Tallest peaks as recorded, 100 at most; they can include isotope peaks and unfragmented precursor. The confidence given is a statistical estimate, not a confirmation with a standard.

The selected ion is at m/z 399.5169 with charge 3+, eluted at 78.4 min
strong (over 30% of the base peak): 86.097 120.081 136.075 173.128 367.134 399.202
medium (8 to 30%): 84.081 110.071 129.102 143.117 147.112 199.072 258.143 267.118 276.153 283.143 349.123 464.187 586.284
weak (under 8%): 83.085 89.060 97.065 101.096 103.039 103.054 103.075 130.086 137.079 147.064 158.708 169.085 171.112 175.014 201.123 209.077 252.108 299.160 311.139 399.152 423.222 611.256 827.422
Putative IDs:
  HNDPFYFEK [0.99]
Elemental formula: C57H73N13O16 | Calculated monoisotopic mass: 1195.5298 Da | Precursor error: -0.8 ppm | Bond coverage: 7 of 8 | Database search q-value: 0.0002 | Protein match: Chorismate synthase ARO2 (ARO2, P28777) | Protein positions: 271-279 | Measured neutral mass: 1195.529 Da
Fragment ions:
| m/z | ion |
|---|---|
| 84.08 | imm K-NH3 |
| 110.07 | imm H |
| 120.08 | imm F |
| 129.10 | y_1-H2O+ |
| 130.09 | y_1-NH3+ |
| 136.08 | imm Y |
| 137.08 | imm Y M+1 |
| 147.11 | y_1+ |
| 252.11 | b_2+ |
| 258.14 | y_2-H2O+ |
| 276.15 | y_2+ |
| 283.14 | int(FY-CO) |
| 311.14 | int(FY) |
| 349.12 | b_3-H2O+ |
| 367.13 | b_3+ |
| 423.22 | y_3+ |
| 464.19 | b_4+ |
| 586.28 | y_4+ |
| 611.26 | b_5+ |

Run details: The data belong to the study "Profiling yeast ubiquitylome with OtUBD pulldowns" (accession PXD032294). The sample originates from Saccharomyces cerevisiae. Experimental condition: material: whole cell lysate, affinity pulldown eluate; medium: YPD; time: mid-exponential phase. Protein cleavage by trypsin. Spectra from Q Exactive.